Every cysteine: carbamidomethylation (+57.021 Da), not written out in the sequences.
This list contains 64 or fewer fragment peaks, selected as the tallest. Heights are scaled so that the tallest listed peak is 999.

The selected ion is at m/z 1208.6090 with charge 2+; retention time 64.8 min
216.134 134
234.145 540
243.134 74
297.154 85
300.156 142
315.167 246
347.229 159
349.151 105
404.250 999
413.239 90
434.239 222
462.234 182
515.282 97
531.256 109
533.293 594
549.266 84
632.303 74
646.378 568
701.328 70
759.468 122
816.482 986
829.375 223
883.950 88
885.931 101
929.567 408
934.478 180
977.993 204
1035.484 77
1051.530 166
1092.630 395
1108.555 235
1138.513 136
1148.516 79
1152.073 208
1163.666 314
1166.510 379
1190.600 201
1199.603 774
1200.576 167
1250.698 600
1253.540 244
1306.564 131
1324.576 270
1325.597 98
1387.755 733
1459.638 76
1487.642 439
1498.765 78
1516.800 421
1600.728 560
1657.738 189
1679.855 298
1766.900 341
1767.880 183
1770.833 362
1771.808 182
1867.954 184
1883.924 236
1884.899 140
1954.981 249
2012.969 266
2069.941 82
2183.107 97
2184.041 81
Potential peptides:
#1 LSNFSTSYEHSAYIGLLEGLSK | firm
Chemical formula: C109H166N26O36 | Calculated monoisotopic mass: 2415.1958 Da | Cleavages seen: 20 of 21 | Organism: Psylliodes chrysocephalus | Neutral mass: 2415.203 Da
Ion assignments:
- y2, 234.145
- y3, 347.229
- y4, 404.250
- y5, 533.293
- y6, 646.378
- y7, 759.468
- y8, 816.482
- y9, 929.567
- y10, 1092.630
- y11, 1163.666
- y12, 1250.698
- y13, 1387.755
- y14, 1516.800
- y15, 1679.855
- y16, 1766.900
- y16^2+, 883.950
- y17, 1867.954
- y17^2+, 934.478
- y18, 1954.981
- y18^2+, 977.993
- y19^2+, 1051.530
- y20^2+, 1108.555
- y21^2+, 1152.073
- b3, 315.167
- b4, 462.234
- b5, 549.266
- b10, 1166.510
- b11, 1253.540
- b12, 1324.576
- b13, 1487.642
- b14, 1600.728
- b15, 1657.738
- b15^2+, 829.375
- b16, 1770.833
- b16^2+, 885.931
- b17, 1883.924
- b18, 2012.969
- b19^2+, 1035.484
- y2-18, 216.134
- y5-18, 515.282
- b3-18, 297.154
- b5-18, 531.256
- b6-18, 632.303
- b10-18, 1148.516
- b12-18, 1306.564
- a4, 434.239
- a10, 1138.513
- precursor-18^2+, 1199.603
- internal-LE, 243.134
- internal-LEG, 300.156
- internal-SNF, 349.151
- internal-GLLE, 413.239

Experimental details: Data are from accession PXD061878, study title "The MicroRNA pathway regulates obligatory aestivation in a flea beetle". Organism: Psylliodes chrysocephalus. Sample conditions: material: whole body, adult females (pool of 4). Proteins were digested with trypsin. The fragmentation method was HCD, and the measurements were made on Q Exactive.